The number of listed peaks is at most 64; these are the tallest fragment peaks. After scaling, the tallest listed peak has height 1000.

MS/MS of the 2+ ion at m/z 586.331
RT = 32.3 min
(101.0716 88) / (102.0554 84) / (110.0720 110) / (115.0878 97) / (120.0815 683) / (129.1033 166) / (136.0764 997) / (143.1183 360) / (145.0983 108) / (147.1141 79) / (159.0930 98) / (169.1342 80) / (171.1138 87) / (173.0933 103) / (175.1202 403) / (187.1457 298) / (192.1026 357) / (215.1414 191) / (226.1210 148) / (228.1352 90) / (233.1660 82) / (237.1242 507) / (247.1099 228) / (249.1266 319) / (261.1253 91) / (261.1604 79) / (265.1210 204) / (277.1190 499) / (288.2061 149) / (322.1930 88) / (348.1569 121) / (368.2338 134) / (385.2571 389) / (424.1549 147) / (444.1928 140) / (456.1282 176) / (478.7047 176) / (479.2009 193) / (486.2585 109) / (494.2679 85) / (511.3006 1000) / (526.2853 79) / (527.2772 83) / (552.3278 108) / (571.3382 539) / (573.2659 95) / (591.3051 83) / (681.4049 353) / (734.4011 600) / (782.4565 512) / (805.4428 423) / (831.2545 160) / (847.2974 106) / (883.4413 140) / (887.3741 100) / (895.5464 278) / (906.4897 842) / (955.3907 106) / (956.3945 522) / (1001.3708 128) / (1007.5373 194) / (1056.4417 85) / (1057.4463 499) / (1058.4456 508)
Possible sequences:
1) FELTGLPPAAR: secure
PTMs: none; Formula: C54H86N14O15; Monoisotopic mass: 1170.6397 Da; Explained intensity: 26%; Backbone bonds with an ion: 5 of 10; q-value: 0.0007; Source protein: Chaperone protein DnaK (dnaK, A0A4P6HJ80); Location: 450-460; Residues whose order the peaks leave open: F1-E2, G5-L6, P7-A10
Fragment ions:
mz,ion
102.06,immonium E
120.08,immonium F
175.12,y1
249.13,a2
277.12,b2
494.27,y5-NH3
511.30,y5
681.40,y7
782.46,y8
895.55,y9
Likely co-fragmented peptide: YTTAYWPLR, charge 2, m/z 585.81; its peaks: b2 265.12, y2 288.21, y3 385.26, y4 571.34, y5 734.40, y6 805.44, y7 906.49, y8 1007.54

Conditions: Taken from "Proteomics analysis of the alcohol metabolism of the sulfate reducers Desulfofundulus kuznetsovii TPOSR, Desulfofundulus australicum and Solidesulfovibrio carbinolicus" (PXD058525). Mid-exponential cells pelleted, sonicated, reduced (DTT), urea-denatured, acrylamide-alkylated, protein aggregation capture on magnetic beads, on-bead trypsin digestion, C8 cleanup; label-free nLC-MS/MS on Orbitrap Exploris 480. Experimental condition: material: cells; genotype: wild type; treatment: electron donor: methanol; dose: 20 mM; medium: sulfate basal medium with cobalt and vitamin B12; time: mid-exponential phase. Proteolytic enzyme: trypsin. Setup: Orbitrap Exploris 480, HCD.